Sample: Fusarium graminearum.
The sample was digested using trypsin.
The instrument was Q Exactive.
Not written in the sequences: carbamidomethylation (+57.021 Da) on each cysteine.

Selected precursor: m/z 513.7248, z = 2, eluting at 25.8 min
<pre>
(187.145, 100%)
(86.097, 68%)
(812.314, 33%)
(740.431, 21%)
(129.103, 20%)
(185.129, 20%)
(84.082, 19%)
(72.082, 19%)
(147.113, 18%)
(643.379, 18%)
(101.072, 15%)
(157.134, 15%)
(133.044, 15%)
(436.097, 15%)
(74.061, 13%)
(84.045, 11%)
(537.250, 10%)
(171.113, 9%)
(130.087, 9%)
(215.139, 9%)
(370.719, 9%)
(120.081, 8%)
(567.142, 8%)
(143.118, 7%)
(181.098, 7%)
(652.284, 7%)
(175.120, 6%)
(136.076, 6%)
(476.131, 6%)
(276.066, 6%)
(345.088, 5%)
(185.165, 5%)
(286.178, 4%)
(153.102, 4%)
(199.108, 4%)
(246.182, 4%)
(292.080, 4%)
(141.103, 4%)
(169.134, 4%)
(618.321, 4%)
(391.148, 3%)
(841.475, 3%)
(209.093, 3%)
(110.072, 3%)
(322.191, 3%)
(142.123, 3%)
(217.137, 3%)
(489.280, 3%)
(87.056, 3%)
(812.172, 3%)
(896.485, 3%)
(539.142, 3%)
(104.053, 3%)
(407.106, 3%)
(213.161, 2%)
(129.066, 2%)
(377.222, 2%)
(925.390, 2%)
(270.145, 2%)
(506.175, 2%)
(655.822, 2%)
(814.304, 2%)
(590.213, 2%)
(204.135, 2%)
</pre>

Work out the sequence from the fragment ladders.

The precursor is at m/z 513.7248, its charge is 2+, and its neutral mass is 1025.435 Da.

The y ladder begins at 19.018 (water plus a proton) and is read from the C-terminus:
y1 147.113: +128.095 = K
y2 246.182: +99.069 = V
y3 377.222: +131.040 = M
y4 537.250: +160.028 = C(+57.02)
y5 652.284: +115.034 = D
y6 812.314: +160.030 = C(+57.02)
y7 925.390: +113.076 = L/I
Remaining mass between the last y ion and MH+: 101.05 = T

We match the spectrum to TLCDCMVK, calculated mass 1025.434 Da. The ladders do not distinguish L from I.

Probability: 99%
Fragment ions:
147.113: y1
246.182: y2
377.222: y3
537.250: y4
652.284: y5
812.314: y6
925.390: y7
215.139: b2
129.103: y1-H2O
130.087: y1-NH3
74.061: a1
187.145: a2
276.066: int. CD
292.080: int. CM
391.148: int. CMV
407.106: int. DCM
436.097: int. CDC
506.175: int. DCMV
72.082: imm V
84.082: imm K-NH3
86.097: imm L/I
104.053: imm M
133.044: imm C(cam)
Likely also present: IATPPANTLK [z=2] - b2 185.129, b3 286.178, y6 643.379, y7 740.431, y8 841.475